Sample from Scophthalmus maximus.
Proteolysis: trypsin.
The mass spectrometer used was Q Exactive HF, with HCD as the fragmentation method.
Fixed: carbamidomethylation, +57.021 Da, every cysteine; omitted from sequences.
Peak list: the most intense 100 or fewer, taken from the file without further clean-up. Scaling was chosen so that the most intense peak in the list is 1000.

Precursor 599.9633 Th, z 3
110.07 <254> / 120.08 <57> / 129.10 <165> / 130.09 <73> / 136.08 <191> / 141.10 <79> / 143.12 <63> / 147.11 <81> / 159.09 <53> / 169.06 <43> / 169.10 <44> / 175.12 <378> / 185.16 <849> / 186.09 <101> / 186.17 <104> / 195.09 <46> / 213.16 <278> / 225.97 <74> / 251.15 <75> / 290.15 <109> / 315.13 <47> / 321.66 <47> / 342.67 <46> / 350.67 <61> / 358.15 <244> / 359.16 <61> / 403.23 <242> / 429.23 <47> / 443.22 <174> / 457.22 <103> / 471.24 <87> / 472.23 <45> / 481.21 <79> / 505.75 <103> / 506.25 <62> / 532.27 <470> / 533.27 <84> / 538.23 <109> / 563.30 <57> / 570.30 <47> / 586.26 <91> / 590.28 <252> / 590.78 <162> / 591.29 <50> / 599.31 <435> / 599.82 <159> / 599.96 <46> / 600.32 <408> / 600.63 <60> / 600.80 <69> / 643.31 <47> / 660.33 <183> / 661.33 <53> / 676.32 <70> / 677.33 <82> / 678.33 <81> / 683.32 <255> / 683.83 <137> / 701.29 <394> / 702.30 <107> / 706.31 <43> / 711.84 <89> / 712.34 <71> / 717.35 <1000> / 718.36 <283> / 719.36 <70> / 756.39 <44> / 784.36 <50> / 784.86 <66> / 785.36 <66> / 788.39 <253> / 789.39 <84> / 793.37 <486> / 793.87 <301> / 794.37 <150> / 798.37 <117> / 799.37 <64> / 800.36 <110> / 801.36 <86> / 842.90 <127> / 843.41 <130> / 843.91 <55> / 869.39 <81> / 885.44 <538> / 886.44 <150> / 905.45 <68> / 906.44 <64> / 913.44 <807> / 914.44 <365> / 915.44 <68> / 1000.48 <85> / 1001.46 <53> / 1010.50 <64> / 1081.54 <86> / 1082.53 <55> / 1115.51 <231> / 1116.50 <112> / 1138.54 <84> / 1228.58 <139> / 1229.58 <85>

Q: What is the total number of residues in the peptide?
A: Number of residues: 16.

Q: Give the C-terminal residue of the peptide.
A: Arginine [R].

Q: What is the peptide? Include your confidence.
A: IVYGHLDDPAGQEIDR (very high, 99%)

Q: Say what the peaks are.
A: 175.12 (y1) | 290.15 (y2) | 403.23 (y3) | 532.27 (y4) | 660.33 (y5) | 717.35 (y6) | 788.39 (y7) | 885.44 (y8) | 443.22 (y8++) | 1000.48 (y9) | 1115.51 (y10) | 1228.58 (y11) | 683.32 (y12++) | 711.84 (y13++) | 793.37 (y14++) | 842.90 (y15++) | 213.16 (b2) | 570.30 (b5) | 913.44 (b8) | 457.22 (b8++) | 1010.50 (b9) | 505.75 (b9++) | 1081.54 (b10) | 1138.54 (b11) | 643.31 (y5-NH3) | 321.66 (y5-H2O++) | 350.67 (y6-NH3++) | 784.36 (y14-H2O++) | 784.86 (y14-NH3++) | 185.16 (a2) | 599.96 (precursor+++) | 141.10 (internal PA-CO) | 169.10 (internal PA) | 186.09 (internal GQ) | 195.09 (internal GH) | 251.15 (internal HL) | 315.13 (internal GQE) | 358.15 (internal YGH) | 471.24 (internal YGHL) | 481.21 (internal HLDD) | 110.07 (H immonium) | 136.08 (Y immonium) | 186.17 (a2 M+1) | 359.16 (internal YGH M+1) | 533.27 (y4 M+1) | 661.33 (y5 M+1) | 712.34 (y13++ M+1) | 718.36 (y6 M+1) | 719.36 (y6 M+2) | 785.36 (y14-NH3++ M+1) | 789.39 (y7 M+1) | 793.87 (y14++ M+1) | 794.37 (y14++ M+2) | 843.41 (y15++ M+1) | 843.91 (y15++ M+2) | 886.44 (y8 M+1) | 914.44 (b8 M+1) | 915.44 (b8 M+2) | 1082.53 (b10 M+1) | 1229.58 (y11 M+1)

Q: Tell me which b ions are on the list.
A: b2, b5, b8, b9, b10 and b11.

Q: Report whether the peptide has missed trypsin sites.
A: It has none.

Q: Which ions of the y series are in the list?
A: y1, y2, y3, y4, y5, y6, y7, y8, y9, y10, y11, y12, y13, y14 and y15.

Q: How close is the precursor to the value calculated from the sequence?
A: The deviation from the calculated m/z of 599.9637 is -0.7 ppm.